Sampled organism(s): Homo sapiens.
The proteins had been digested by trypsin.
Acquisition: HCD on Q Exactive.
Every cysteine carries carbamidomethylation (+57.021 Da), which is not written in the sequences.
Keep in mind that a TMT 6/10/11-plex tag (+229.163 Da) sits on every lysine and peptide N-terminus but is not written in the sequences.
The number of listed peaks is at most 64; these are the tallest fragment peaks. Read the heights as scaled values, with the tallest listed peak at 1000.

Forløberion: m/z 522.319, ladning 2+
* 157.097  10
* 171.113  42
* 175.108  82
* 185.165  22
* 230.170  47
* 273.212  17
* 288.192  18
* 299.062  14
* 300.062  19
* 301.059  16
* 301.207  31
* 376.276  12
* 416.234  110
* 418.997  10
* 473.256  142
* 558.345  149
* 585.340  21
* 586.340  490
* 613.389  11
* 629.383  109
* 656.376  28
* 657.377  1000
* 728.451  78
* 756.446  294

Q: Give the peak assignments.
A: 657.377 [b(5)] | 586.340 [b(4)] | 756.446 [b(6)] | 558.345 [a(4)] | 473.256 [b(3)] | 416.234 [b(2)] | 629.383 [a(5)] | 175.108 [y(2)] | 728.451 [a(6)] | 230.170 [intact tag] | 171.113 [internal GL] | 301.207 [b(1)] | 288.192 [y(3)] | 273.212 [a(1)] | 157.097 [y(2)-H2O]

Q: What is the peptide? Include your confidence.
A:
  ADGLAVIGV - very high, 99%

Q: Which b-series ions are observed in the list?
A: b1, b2, b3, b4, b5 and b6.